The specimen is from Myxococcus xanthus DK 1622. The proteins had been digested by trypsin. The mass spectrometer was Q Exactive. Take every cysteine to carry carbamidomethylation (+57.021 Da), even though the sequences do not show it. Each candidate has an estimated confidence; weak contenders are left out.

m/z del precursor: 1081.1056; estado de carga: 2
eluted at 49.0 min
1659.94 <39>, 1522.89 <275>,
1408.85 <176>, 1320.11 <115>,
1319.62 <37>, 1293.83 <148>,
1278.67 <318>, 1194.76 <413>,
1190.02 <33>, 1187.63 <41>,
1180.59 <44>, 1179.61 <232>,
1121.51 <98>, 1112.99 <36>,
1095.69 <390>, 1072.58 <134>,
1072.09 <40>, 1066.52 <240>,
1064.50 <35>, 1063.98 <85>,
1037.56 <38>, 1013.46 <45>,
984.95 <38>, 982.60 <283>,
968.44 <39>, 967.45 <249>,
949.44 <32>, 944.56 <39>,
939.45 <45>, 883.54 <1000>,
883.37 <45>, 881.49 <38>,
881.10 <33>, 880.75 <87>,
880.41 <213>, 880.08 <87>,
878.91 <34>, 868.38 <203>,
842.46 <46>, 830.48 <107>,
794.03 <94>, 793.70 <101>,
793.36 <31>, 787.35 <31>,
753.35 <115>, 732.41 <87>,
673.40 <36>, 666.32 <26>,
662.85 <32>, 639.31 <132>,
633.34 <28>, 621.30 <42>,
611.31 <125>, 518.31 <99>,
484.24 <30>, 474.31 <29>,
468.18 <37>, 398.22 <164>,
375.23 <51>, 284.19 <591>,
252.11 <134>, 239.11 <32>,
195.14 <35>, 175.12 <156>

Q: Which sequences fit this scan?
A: ISAETHNDVVLVPIQAVTVR
Confidence in the match: 99%

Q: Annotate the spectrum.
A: 175.12 = y1, 239.11 = int. TH, 252.11 = int. HN, 375.23 = y3, 468.18 = int. THND, 474.31 = y4, 484.24 = b5-H2O, 611.31 = a6, 621.30 = b6-H2O, 639.31 = b6, 673.40 = y6, 753.35 = b7, 830.48 = y15^2, 868.38 = b8, 883.54 = y8, 939.45 = a9, 949.44 = b9-H2O, 967.45 = b9, 982.60 = y9, 1066.52 = b10, 1072.09 = precursor-H2O^2, 1072.58 = precursor-NH3^2, 1095.69 = y10, 1179.61 = b11, 1194.76 = y11, 1278.67 = b12, 1293.83 = y12, 1408.85 = y13, 1522.89 = y14, 1659.94 = y15

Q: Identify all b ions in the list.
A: b6, b7, b8, b9, b10, b11 and b12.

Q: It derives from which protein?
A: Efflux transporter, RND family, MFP subunit (MXAN_4175, Q1D4S3), residues 302 to 321.

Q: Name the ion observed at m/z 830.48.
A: Assignment for m/z 830.48: y15^2, i.e. the last 15 residues (HNDVVLVPIQAVTVR), charge 2+.

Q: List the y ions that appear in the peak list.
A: y1, y3, y4, y6, y8, y9, y10, y11, y12, y13, y14 and y15.